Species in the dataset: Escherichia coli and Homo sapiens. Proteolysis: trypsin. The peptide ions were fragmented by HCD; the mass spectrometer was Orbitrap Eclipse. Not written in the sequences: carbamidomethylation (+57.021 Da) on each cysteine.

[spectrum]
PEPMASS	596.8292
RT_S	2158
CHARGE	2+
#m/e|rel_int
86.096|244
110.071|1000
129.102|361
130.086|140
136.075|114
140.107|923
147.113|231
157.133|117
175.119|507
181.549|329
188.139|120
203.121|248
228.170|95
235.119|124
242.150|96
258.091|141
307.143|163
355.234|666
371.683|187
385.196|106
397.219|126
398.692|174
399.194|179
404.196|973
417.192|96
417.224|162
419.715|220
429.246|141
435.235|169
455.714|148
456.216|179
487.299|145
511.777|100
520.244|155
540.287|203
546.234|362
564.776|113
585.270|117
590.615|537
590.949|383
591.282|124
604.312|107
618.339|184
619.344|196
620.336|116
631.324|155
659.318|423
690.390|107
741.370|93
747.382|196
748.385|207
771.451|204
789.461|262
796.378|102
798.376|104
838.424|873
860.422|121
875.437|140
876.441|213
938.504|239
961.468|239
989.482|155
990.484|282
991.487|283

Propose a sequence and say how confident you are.
1) IGK[Propionyl]PHTVPCK 90%

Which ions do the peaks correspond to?
86.096 imm L/I, 110.071 imm H, 129.102 y1-H2O, 130.086 y1-NH3, 147.113 y1, 307.143 y2, 355.234 b3, 404.196 y3, 419.715 y7++, 435.235 int(PHTV), 511.777 y8++, 540.287 y9++, 604.312 y5, 690.390 b6, 741.370 y6, 771.451 b7-H2O, 789.461 b7, 838.424 y7